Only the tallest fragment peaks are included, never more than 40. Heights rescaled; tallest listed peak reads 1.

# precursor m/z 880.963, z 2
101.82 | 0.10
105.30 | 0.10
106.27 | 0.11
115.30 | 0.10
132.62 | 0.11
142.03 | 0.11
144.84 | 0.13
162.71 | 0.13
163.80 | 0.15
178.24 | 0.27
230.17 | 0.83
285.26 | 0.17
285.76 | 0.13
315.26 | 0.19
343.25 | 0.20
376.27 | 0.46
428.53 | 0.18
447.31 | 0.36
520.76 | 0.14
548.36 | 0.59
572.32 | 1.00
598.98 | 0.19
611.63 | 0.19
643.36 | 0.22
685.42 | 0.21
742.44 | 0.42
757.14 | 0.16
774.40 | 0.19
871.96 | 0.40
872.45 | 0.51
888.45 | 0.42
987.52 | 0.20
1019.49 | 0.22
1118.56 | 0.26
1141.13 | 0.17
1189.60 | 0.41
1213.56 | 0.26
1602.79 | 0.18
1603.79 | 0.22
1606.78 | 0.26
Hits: {"[+229.1629]-INDAMNMGHTAK[+229.1629]": "99%"}
PTMs: a TMT 6/10/11-plex tag on the N-terminus and a TMT 6/10/11-plex tag on K12
Chemical formula: C68[13C]8H127N19[15N]2O22S2
Calculated monoisotopic mass: 1759.9115 Da
Bond coverage: 10 of 11
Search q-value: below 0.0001
Observed mass: 1759.911 Da
Residues the ladder does not order: N2-D3
Fragment assignments:
y1: 376.27
y2: 447.31
y3: 548.36
y4: 685.42
y5: 742.44
y7: 987.52
y8: 1118.56
y9: 1189.60
b1: 343.25
b3: 572.32
b4: 643.36
b5: 774.40
b6: 888.45
b7: 1019.49
b9: 1213.56
a1: 315.26
precursor-H2O++: 871.96
precursor-NH3++: 872.45
cleaved tag: 230.17

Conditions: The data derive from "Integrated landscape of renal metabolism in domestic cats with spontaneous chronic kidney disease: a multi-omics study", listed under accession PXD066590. Material from Felis catus was analysed. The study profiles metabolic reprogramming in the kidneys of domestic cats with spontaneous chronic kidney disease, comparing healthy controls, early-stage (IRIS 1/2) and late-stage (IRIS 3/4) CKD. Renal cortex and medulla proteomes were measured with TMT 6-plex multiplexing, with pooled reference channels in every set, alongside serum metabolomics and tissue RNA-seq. Sample conditions: material: kidney cortex. Proteins were cut into peptides with trypsin. Instrument for these spectra: Orbitrap Fusion Lumos.